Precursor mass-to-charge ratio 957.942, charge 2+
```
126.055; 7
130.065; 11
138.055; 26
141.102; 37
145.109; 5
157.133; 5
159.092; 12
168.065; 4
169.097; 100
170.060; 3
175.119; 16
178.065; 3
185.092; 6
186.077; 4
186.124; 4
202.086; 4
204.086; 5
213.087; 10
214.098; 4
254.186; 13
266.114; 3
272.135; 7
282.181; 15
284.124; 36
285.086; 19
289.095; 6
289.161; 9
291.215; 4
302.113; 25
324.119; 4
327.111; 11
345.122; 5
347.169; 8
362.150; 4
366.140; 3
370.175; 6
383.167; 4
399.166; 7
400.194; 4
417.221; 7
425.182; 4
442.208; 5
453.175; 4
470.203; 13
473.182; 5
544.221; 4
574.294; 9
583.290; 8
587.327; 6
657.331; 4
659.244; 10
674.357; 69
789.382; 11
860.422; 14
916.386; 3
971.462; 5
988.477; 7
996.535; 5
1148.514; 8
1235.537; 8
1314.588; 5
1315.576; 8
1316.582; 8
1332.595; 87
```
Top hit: WDPAIPSC[Carbamidomethyl]QADSGLQNR 99%
Chemical formula: C80H123N25O28S | Share of listed intensity explained: 77% | Bonds covered: 14 of 16 | Source protein: Zona pellucida sperm-binding protein 3 receptor (Zp3r, Q60736) | Position in protein: 404-420 | Taxon: Mus musculus | Precursor neutral mass: 1913.869 Da
Marked peaks: 141.102 internal PA-CO, 159.092 imm W, 169.097 internal PA, 175.119 y1, 185.092 internal PS, 213.087 internal DP, 272.135 y2-NH3, 282.181 internal PAI, 284.124 internal DPA, 289.095 internal C[Carbamidomethyl]Q, 289.161 y2, 302.113 b2, 327.111 internal PSC[Carbamidomethyl]-H2O, 345.122 internal PSC[Carbamidomethyl], 399.166 b3, 400.194 y3-NH3, 417.221 y3, 442.208 a4, 470.203 b4, 473.182 internal PSC[Carbamidomethyl]Q, 544.221 internal PSC[Carbamidomethyl]QA, 583.290 b5, 587.327 y5, 657.331 y6-NH3, 659.244 internal PSC[Carbamidomethyl]QAD, 674.357 y6, 789.382 y7, 860.422 y8, 971.462 y9-NH3, 988.477 y9, 1148.514 y10, 1235.537 y11, 1314.588 y12-H2O, 1315.576 y12-NH3, 1316.582 y12-NH3 isotope, 1332.595 y12

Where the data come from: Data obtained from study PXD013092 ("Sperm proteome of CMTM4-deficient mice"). The sample comes from Mus musculus. Sample conditions: material: sperm; itraq mix: Cmtm4 knockout and wild type. Digestion was done with trypsin. Acquisition instrument: Q Exactive.